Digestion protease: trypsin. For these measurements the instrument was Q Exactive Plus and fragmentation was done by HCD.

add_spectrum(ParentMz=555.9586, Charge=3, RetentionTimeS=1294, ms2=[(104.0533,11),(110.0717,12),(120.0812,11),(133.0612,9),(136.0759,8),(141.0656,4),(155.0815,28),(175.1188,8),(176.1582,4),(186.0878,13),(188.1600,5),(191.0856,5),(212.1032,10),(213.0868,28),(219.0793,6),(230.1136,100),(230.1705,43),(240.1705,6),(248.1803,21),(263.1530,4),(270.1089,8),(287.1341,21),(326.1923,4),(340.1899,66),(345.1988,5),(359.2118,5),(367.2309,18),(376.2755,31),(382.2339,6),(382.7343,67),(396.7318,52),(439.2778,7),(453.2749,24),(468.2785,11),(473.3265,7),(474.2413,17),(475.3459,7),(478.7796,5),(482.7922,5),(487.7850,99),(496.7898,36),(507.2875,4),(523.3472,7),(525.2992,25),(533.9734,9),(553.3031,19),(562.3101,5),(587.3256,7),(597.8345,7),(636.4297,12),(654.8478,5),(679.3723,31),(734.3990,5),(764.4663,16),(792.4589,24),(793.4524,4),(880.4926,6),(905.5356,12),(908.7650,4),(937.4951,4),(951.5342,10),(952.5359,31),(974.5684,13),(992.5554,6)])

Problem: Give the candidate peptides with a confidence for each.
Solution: (tmt)-HTGPGILSMANAGPN (99%)

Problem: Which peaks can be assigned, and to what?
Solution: 104.0533 (imm(M)); 110.0717 (imm(H)); 133.0612 (y1); 155.0815 (internal GP); 186.0878 (internal AN); 191.0856 (internal SM-CO); 212.1032 (y2-H2O); 213.0868 (y2-NH3); 219.0793 (internal SM); 230.1136 (y2); 230.1705 (cleaved tag); 263.1530 (b3++); 270.1089 (y3-NH3); 287.1341 (y3); 340.1899 (b5++); 367.2309 (b1); 396.7318 (b6++); 453.2749 (b7++); 468.2785 (b2); 487.7850 (b8-H2O++); 496.7898 (b8++); 507.2875 (b3-H2O); 525.2992 (b3); 553.3031 (b9-H2O++); 562.3101 (b9++); 597.8345 (b10++); 654.8478 (b11++); 679.3723 (b5); 764.4663 (a6); 792.4589 (b6); 905.5356 (b7); 974.5684 (b8-H2O)

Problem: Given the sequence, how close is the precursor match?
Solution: The error is +1.9 ppm, given a calculated m/z of 555.9575.

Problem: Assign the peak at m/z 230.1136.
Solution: m/z 230.1136, ion y2, the last 2 residues (PN), charge 1+.

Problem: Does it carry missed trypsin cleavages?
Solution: Zero missed sites.